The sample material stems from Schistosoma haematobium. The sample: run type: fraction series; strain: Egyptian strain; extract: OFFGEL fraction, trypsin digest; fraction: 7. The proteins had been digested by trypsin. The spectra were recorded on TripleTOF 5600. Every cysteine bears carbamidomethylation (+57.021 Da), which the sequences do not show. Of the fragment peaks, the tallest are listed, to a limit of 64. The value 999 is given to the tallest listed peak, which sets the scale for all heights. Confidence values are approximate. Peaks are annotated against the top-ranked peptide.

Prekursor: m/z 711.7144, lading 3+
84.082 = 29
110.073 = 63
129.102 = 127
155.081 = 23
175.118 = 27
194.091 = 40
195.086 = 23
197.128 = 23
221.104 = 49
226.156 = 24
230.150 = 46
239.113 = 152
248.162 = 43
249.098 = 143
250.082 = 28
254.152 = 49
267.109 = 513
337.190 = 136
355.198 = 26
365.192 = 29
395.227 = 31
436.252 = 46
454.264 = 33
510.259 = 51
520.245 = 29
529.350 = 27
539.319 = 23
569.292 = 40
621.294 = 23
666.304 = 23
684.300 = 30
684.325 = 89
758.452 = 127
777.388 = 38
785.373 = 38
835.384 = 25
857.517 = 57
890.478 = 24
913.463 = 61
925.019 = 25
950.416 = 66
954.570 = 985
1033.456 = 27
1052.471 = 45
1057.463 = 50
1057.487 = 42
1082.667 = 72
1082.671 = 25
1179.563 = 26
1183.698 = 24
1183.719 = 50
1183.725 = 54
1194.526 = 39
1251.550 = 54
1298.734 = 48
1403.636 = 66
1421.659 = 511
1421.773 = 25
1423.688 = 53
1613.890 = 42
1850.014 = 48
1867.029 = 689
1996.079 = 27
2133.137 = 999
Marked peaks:
- 84.082: immonium K-NH3
- 110.073: immonium H
- 155.081: internal PG
- 175.118: y1
- 197.128: internal PV
- 226.156: internal KP
- 230.150: internal TK
- 239.113: a2
- 249.098: b2-H2O
- 254.152: internal PGV
- 267.109: b2
- 355.198: internal PGVT
- 454.264: internal PGVTV
- 520.245: b5
- 529.350: y4
- 539.319: internal PVTQI
- 569.292: internal PGVTVD
- 621.294: b6
- 758.452: y6
- 835.384: b8
- 857.517: y7
- 925.019: y17-H2O++
- 950.416: b9
- 954.570: y8
- 1033.456: b10-H2O
- 1082.667: y9
- 1179.563: b11
- 1183.719: y10
- 1298.734: y11
- 1613.890: y14
- 1850.014: y17-NH3
- 1867.029: y17
- 1996.079: y18
- 2133.137: p
Rank 1: HEPGVTVDDTKPVTQIQIR (99%)
Modified residues: none
Monoisotopic mass: 2132.1226 Da
Precursor mass error: -0.6 ppm
Bonds covered: 12 of 18
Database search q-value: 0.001
Protein match: NSFL1 cofactor p47 (NSFL1C, A0A922LVM0)
Protein's organism: Schistosoma haematobium
Neutral mass: 2132.121 Da